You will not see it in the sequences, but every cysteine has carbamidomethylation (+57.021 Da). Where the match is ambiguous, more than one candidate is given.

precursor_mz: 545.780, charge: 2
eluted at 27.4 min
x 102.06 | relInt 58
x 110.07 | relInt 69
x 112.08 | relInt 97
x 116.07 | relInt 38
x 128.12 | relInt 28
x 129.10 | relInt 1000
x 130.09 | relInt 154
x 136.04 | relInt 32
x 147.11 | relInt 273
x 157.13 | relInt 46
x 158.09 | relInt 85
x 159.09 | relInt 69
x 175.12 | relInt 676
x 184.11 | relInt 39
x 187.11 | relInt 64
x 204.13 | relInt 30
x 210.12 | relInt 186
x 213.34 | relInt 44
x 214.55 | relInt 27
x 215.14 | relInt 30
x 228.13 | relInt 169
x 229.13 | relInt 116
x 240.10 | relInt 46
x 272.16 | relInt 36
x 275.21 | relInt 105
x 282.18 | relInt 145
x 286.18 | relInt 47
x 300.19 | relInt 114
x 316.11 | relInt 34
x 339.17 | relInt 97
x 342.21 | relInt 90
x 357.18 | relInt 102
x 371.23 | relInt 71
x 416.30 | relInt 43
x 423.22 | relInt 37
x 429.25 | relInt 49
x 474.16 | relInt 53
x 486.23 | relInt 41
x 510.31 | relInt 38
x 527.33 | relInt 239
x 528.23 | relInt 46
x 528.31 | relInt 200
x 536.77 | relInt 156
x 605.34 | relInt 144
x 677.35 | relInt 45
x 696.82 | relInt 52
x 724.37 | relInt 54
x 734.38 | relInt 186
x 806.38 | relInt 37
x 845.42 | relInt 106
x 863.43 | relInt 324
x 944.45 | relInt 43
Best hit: [Formyl]-AKEEGSWKK
Confidence: favoured, 80%
Competing matches: other (outside chance, 20%)
Precursor neutral mass: 1089.545 Da
Assigned peaks:
  102.06 imm. E
  129.10 y1-H2O
  130.09 y1-NH3
  147.11 y1
  159.09 imm. W
  210.12 b2-H2O
  228.13 b2
  275.21 y2
  316.11 int EEG
  339.17 b3-H2O
  357.18 b3
  423.22 y7-H2O^2
  536.77 precursor-H2O^2
  605.34 y5
  734.38 y6
  845.42 y7-H2O
  863.43 y7
  944.45 b8

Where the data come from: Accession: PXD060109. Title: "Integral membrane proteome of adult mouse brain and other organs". Sample: Mus musculus. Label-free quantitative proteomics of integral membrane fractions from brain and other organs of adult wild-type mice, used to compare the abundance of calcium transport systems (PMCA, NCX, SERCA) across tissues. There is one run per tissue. Conditions of this sample: genotype: wild type; material: kidney; extract: integral membrane fraction (carbonate-extracted); time: adult. Protease: trypsin.